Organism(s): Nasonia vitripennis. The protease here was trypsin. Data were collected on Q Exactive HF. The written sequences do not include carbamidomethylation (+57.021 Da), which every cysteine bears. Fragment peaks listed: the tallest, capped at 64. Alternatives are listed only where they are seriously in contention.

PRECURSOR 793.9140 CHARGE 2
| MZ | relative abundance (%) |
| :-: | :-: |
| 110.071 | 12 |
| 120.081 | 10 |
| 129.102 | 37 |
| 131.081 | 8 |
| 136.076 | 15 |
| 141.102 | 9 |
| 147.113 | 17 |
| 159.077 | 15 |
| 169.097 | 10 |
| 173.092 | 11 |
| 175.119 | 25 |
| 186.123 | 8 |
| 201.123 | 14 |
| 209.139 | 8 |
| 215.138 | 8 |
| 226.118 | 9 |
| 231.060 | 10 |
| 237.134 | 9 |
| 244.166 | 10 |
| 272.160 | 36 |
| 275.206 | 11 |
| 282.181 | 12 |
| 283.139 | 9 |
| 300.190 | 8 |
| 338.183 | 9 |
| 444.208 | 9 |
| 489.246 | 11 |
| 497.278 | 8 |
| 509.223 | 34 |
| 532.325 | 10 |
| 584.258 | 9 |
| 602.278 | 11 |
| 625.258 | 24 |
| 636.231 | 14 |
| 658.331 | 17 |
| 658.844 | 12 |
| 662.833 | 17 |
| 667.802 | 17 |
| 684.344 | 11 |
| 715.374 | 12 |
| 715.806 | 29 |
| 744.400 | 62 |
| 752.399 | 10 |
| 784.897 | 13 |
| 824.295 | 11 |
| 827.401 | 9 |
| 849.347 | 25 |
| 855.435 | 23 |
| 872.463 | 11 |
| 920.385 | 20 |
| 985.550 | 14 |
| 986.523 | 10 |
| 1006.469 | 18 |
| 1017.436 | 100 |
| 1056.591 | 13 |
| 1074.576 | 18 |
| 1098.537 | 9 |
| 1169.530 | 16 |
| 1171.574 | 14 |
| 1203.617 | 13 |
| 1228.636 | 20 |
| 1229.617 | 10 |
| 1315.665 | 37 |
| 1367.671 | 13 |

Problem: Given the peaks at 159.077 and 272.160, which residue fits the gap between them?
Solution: The match is leucine or isoleucine (L/I): gap 113.083, residue mass 113.084.

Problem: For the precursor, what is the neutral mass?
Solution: 1585.813 Da, the result of (m/z minus 1.00728) times 2.

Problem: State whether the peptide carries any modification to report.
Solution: No.

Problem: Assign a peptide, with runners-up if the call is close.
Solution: SAISGDAIQPDAWKK, probability 99%

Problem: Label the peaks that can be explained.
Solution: y6+ at 744.400; y1-H2O+ at 129.102; y12+ at 1315.665; b3+ at 272.160; y7-NH3+ at 855.435; y11+ at 1228.636; y12++ at 658.331; y1+ at 147.113; b2+ at 159.077; y8+ at 985.550; y9+ at 1056.591; precursor-H2O++ at 784.897; b8+ at 715.374; b7+ at 602.278; y7+ at 872.463; y2+ at 275.206; y4+ at 532.325; a3+ at 244.166; a2+ at 131.081